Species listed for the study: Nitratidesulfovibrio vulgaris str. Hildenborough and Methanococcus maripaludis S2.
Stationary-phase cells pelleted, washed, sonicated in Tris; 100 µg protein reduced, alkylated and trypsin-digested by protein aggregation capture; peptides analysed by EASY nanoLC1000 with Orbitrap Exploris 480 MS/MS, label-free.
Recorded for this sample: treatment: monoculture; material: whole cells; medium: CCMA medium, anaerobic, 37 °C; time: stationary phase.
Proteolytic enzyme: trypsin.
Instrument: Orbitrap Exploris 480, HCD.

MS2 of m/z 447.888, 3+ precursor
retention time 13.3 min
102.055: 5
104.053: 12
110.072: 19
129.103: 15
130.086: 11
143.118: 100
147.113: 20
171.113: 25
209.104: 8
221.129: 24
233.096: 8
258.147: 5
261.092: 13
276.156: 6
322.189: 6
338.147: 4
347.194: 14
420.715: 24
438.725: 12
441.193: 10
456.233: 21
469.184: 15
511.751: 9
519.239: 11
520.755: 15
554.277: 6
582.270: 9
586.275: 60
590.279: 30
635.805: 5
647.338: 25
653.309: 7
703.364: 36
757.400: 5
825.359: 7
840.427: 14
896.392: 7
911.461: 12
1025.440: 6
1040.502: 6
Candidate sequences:
#1 AVMEAHLAGDAEK - 0.99
Mods: none
Elemental formula: C56H92N16O20S
Theoretical neutral mass: 1340.6395 Da
Share of listed intensity explained: 82%
Bonds covered: 11 of 12
Neutral mass: 1340.642 Da
Order not fixed by the main ion series: G9-D10
Peak annotations:
ion	m/z
y1	147.113
y2	276.156
y3	347.194
y5	519.239
y6	590.279
y7	703.364
y8	840.427
y8^2	420.715
y9	911.461
y9^2	456.233
y10	1040.502
y10^2	520.755
y11^2	586.275
y12^2	635.805
b2	171.113
y1-H2O	129.103
y1-NH3	130.086
y2-H2O	258.147
y10-H2O^2	511.751
a2	143.118
internal AH	209.104
internal ME-CO	233.096
internal ME	261.092
internal AHL	322.189
internal EAH	338.147
internal MEAH	469.184
Imm-E	102.055
Imm-M	104.053
Imm-H	110.072